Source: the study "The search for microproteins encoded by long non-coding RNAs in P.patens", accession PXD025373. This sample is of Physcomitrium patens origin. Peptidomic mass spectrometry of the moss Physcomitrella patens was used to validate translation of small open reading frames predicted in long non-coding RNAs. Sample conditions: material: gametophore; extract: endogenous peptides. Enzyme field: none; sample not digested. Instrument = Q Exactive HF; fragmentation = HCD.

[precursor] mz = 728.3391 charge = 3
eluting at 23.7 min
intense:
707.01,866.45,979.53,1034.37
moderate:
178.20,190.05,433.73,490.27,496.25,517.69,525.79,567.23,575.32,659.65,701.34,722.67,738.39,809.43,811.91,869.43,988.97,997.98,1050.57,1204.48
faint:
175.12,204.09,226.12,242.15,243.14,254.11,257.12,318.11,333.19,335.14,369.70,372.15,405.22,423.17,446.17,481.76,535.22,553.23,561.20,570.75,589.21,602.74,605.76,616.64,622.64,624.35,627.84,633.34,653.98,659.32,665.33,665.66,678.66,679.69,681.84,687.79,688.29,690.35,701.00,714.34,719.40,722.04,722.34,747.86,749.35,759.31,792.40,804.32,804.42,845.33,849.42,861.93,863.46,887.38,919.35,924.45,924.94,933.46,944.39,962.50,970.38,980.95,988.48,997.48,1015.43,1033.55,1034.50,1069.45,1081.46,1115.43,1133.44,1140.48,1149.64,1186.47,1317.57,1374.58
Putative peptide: (+42.01)-M(+15.99)QQDKDDDVALGANKYGTR
Probability correct: 99%
PTMs: acetylation on the N-terminus and oxidation on M1 | Molecular formula: C89H143N27O35S | Intensity explained: 84% | Bond coverage: 17 of 18 | From protein: Uncharacterized protein (LOC112281367, A9SPX3) | Residues: 1-19 | Taxon: Physcomitrium patens | Residues whose order the peaks leave open: G17-T18
Fragment annotation: 175.12 = y1, 333.19 = y3, 496.25 = y4, 624.35 = y5, 738.39 = y6, 369.70 = y6^2+, 809.43 = y7, 405.22 = y7^2+, 866.45 = y8, 433.73 = y8^2+, 979.53 = y9, 490.27 = y9^2+, 1050.57 = y10, 525.79 = y10^2+, 1149.64 = y11, 575.32 = y11^2+, 690.35 = y13^2+, 747.86 = y14^2+, 811.91 = y15^2+, 869.43 = y16^2+, 933.46 = y17^2+, 622.64 = y17^3+, 997.48 = y18^2+, 665.33 = y18^3+, 190.05 = b1, 318.11 = b2, 446.17 = b3, 561.20 = b4, 804.32 = b6, 919.35 = b7, 1034.37 = b8, 517.69 = b8^2+, 1133.44 = b9, 567.23 = b9^2+, 1204.48 = b10, 602.74 = b10^2+, 1317.57 = b11, 1374.58 = b12, 687.79 = b12^2+, 792.40 = y7-NH3, 849.42 = y8-NH3, 962.50 = y9-NH3, 481.76 = y9-NH3^2+, 1033.55 = y10-NH3, 681.84 = y13-NH3^2+, 924.45 = y17-H2O^2+, 924.94 = y17-NH3^2+, 988.48 = y18-H2O^2+, 988.97 = y18-NH3^2+, 254.11 = b2-CH4SO, 970.38 = b8-CH4SO, 1069.45 = b9-CH4SO, 1115.43 = b9-H2O, 1140.48 = b10-CH4SO, 1186.47 = b10-H2O, 707.01 = p-CH4SO^3+, 722.34 = p-H2O^3+, 722.67 = p-NH3^3+, 242.15 = int. ALG, 243.14 = int. NK, 257.12 = int. QQ, 372.15 = int. QQD, 665.66 = y18^3+ M+1, 997.98 = y18^2+ M+1